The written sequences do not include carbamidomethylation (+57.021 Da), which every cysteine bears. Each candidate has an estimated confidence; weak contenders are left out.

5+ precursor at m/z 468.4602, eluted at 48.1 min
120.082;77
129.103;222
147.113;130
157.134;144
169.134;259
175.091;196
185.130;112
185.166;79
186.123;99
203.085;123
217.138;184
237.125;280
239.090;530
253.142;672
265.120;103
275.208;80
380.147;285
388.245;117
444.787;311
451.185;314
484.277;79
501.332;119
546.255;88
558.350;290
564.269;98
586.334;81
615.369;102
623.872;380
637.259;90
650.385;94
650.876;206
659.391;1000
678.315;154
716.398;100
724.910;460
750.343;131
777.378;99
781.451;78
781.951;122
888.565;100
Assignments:
y1-18	129.103
y1	147.113
internal AL-28	157.134
internal MA-28	175.091
internal AL	185.130
internal MA	203.085
a2	237.125
b2	265.120
y2	275.208
b3	380.147
y6(2+)	388.245
y7(2+)	444.787
b4	451.185
y8(2+)	501.332
b5-18	546.255
y9(2+)	558.350
b5	564.269
y10(2+)	623.872
y11-18(2+)	650.385
y11-17(2+)	650.876
y11(2+)	659.391
b6	678.315
y12-17(2+)	716.398
y12(2+)	724.910
b7	777.378
y13(2+)	781.451
y13(2+) M+1	781.951
y7	888.565
Sequence: TYDALNVLMAMNIISREKKK
Est. probability: 99%
PTMs: none
Formula: C102H176N28O30S2
Monoisotopic mass: 2337.2549 Da
Precursor mass error: +4.2 ppm
Bond coverage: 15 of 19
From protein: Transcription factor Dp family member 3 (TFDP3, Q5H9I0)
Location: 164-183

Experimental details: The sample derives from Homo sapiens. The sample was digested using trypsin. Fragmentation: HCD.